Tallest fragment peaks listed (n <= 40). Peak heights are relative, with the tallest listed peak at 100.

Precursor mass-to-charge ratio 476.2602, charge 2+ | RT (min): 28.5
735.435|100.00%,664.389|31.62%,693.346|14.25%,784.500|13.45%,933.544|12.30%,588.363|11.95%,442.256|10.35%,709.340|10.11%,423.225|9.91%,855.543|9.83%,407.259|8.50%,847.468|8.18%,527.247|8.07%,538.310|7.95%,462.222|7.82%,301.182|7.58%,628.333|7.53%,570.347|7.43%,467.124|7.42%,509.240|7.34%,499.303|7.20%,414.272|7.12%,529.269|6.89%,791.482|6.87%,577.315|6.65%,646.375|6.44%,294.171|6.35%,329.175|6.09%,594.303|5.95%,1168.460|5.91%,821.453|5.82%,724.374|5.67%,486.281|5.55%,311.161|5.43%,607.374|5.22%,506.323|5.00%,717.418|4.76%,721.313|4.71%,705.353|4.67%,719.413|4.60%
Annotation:
| m/z | ion |
|---|---|
| 294.17 | y2 +KF |
| 407.26 | y3 +L |
| 506.32 | y4 +V |
| 607.37 | y5 +T |
| 664.39 | y6 +G |
| 735.44 | y7 +A |
| 646.38 | y6-H2O |
| 717.42 | y7-H2O |
| 527.25 | b6-H2O |
| 329.18 | internal AGTV |
Peptide call: SEAGTVLKF (prob. 0.99)
Modifications: none; Bond coverage: 6 of 8; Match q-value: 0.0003; Protein's organism: Homo sapiens; Observed mass: 950.506 Da; Order taken from the database: S1-E2, K8-F9

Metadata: Taxonomy: Homo sapiens. Experimental condition: material: pleural effusion cells; clinical group: epithelioid malignant pleural mesothelioma; extract: HLA class I peptides (W6/32 immunoprecipitation). The peptides were analyzed without enzymatic digestion. Instrument: Bruker Daltonics timsTOF series.